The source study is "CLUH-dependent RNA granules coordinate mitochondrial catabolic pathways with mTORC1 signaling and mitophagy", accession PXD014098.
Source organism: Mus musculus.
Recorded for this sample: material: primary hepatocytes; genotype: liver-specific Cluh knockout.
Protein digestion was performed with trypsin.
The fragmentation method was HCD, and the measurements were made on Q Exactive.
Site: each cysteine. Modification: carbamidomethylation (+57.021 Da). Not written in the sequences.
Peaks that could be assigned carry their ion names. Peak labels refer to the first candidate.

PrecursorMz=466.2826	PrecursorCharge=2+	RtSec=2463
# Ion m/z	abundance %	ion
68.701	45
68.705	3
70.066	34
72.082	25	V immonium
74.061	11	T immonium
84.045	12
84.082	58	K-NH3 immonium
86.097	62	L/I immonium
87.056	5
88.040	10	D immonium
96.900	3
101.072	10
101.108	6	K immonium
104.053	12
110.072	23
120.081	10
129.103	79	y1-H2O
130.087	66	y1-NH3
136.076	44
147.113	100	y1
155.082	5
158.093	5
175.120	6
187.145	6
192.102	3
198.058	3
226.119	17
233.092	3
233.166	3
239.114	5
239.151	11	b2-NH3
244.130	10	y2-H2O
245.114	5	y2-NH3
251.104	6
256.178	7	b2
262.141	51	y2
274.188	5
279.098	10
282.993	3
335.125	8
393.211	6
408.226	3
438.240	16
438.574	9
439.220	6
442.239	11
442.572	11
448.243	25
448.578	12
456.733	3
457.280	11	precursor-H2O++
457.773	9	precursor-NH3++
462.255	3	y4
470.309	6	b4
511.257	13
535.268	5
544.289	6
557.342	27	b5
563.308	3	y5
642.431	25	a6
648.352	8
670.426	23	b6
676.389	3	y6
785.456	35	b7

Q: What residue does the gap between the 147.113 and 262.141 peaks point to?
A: With a residue mass of 115.027, aspartate (D) matches the gap of 115.028.

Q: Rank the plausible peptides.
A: VRLTSIDK
Posterior probability: 0.99

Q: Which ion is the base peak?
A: The ion y1 gives the peak at m/z 147.113; it corresponds to the last residue (K), charge 1+.